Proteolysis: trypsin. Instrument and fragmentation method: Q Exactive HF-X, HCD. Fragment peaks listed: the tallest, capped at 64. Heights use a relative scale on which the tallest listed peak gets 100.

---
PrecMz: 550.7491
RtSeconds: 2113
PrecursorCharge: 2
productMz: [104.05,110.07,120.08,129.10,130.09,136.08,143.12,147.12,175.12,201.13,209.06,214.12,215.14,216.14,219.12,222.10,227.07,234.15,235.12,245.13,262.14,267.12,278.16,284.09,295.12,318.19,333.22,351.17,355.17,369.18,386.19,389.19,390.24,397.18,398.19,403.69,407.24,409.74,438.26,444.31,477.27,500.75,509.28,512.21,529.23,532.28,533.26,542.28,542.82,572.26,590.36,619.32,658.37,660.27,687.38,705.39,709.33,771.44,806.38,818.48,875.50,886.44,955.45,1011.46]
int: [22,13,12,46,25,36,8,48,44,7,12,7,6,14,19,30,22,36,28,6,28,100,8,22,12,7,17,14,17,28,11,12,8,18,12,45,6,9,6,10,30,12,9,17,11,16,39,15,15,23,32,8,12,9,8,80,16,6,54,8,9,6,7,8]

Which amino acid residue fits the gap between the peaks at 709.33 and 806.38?
For a gap of 97.05, the match is proline (P), with residue mass 97.05.

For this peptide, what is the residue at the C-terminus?
K = lysine.

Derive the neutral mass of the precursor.
Mass (neutral) 1099.484 Da, computed as (m/z − 1.00728) × 2.

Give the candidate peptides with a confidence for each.
MYPHYMMK
Probability correct: 98%

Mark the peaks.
{"104.05": "imm. M", "110.07": "imm. H", "129.10": "y1-H2O", "130.09": "y1-NH3", "136.08": "imm. Y", "147.12": "y1", "267.12": "a2", "278.16": "y2", "295.12": "b2", "355.17": "y5++", "398.19": "internal YPH", "403.69": "y6++", "529.23": "b4", "572.26": "y4", "660.27": "internal PHYMM", "709.33": "y5", "806.38": "y6"}

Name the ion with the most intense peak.
m/z 267.12 is identified as a2, representing the first 2 residues (MY), charge 1+, minus CO.